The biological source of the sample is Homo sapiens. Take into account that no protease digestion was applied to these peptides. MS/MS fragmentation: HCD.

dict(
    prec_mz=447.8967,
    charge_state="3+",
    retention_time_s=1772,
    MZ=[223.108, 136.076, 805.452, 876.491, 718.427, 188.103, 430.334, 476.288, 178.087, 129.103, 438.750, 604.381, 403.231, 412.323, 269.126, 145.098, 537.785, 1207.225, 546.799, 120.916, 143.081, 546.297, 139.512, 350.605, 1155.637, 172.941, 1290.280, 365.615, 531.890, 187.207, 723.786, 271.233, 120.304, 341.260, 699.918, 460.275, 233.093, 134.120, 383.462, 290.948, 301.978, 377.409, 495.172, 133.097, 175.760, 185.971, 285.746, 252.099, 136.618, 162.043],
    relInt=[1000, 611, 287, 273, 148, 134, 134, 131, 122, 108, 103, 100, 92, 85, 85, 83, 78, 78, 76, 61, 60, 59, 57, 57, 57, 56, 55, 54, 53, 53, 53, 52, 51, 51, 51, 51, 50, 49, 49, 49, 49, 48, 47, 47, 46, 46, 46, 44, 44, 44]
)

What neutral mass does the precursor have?
Multiplying (m/z − 1.00728) by 3 gives a neutral mass of 1340.668 Da.

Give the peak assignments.
223.108: a2
136.076: Y immonium
805.452: y7
876.491: y8
718.427: y6
476.288: y4
438.750: y8(2+)
604.381: y5
403.231: y7(2+)
537.785: y10-NH3(2+)
546.799: y10(2+)+i
546.297: y10(2+)
233.093: b2-H2O

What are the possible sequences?
SYNTASNKTRLS (confidence 0.99)

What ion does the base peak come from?
The m/z 223.108 peak is a2, meaning the first 2 residues (SY), charge 1+, minus CO.

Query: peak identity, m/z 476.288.
What appears at m/z 476.288 is y4, namely the last 4 residues (TRLS), charge 1+.

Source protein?
Large ribosomal subunit protein eL34 (RPL34, P49207), residues 12 to 23.

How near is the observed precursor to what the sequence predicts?
Using the theoretical m/z of 447.8968, one obtains an error of -0.1 ppm.